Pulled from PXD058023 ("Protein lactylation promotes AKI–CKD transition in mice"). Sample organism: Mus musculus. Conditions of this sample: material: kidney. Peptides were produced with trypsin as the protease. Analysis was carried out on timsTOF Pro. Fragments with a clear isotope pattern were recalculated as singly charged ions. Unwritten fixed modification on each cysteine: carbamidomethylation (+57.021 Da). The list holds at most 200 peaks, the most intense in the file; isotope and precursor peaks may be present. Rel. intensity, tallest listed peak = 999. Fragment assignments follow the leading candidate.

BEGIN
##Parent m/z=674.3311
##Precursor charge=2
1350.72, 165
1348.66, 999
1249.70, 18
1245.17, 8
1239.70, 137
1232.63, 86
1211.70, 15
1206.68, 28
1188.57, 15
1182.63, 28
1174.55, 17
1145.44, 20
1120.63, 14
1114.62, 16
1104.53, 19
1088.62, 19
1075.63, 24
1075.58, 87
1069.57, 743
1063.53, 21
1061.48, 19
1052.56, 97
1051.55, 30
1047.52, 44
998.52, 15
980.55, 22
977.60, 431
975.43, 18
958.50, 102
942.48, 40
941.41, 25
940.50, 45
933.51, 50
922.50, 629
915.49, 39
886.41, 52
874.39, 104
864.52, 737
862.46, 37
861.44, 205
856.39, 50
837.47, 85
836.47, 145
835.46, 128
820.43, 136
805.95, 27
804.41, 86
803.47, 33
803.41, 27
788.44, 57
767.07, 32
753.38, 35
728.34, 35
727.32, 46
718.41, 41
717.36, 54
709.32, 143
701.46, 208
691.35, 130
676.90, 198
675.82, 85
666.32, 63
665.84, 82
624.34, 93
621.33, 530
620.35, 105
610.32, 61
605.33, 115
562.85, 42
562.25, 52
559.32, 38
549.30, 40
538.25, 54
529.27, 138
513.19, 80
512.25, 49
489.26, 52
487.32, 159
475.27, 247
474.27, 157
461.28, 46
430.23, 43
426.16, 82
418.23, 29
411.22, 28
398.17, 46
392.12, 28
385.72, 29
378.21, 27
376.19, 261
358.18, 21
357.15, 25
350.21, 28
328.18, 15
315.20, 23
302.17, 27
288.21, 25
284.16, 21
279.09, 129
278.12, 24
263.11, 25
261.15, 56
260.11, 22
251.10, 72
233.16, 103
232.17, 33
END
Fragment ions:
* 251.10 = a2
* 279.09 = b2
* 302.17 = y5-H2O^2
* 398.17 = a3
* 418.23 = y6^2
* 426.16 = b3
* 474.27 = y4
* 513.19 = b4
* 621.33 = y5
* 709.32 = b5-H2O
* 727.32 = b5
* 835.46 = y6
* 856.39 = b6-H2O
* 874.39 = b6
* 922.50 = y7
* 1051.55 = y8-H2O
* 1069.57 = y8
* 1232.63 = y9
Peptide call: DYFSK(+86.04)FGEIR 90%
PTMs: hydroxyisobutyrylation on K5; Formula: C63H90N14O19; Theoretical neutral mass: 1346.6507 Da; Bond coverage: 6 of 9; Residues whose order the peaks leave open: G7-R10